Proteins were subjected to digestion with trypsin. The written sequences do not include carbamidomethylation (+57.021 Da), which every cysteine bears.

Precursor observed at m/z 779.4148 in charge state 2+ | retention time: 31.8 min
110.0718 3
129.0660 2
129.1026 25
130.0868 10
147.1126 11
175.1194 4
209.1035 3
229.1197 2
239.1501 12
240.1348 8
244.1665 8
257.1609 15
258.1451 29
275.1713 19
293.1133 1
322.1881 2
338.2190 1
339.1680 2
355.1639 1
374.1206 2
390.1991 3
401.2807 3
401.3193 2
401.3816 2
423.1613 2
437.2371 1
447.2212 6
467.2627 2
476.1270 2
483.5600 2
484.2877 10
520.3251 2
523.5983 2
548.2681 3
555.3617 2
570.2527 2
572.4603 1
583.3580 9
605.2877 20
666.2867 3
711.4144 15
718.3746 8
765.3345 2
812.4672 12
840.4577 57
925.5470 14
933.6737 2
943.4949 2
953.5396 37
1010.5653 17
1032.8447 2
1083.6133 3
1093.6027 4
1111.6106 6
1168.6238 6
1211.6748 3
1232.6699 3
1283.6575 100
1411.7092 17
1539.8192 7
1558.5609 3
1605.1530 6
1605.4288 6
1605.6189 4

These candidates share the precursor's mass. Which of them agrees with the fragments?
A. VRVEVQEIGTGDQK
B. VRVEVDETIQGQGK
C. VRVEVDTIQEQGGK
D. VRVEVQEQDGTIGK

A fits best. Tally of matched b and y ions: 17 for A, 4 for B, 4 for C and 7 for D.

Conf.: 0.99
Labelled peaks: 129.1026 [y1-H2O], 130.0868 [y1-NH3], 147.1126 [y1], 229.1197 [VE internal], 239.1501 [b2-NH3], 257.1609 [y2-H2O], 258.1451 [y2-NH3], 275.1713 [y2], 338.2190 [b3-NH3], 390.1991 [y3], 447.2212 [y4], 467.2627 [b4-NH3], 484.2877 [b4], 548.2681 [y5], 555.3617 [a5], 583.3580 [b5], 605.2877 [y6], 711.4144 [b6], 718.3746 [y7], 812.4672 [a7], 840.4577 [b7], 925.5470 [a8], 953.5396 [b8], 1010.5653 [b9], 1083.6133 [a10], 1093.6027 [b10-H2O], 1111.6106 [b10], 1168.6238 [b11], 1283.6575 [b12], 1411.7092 [b13]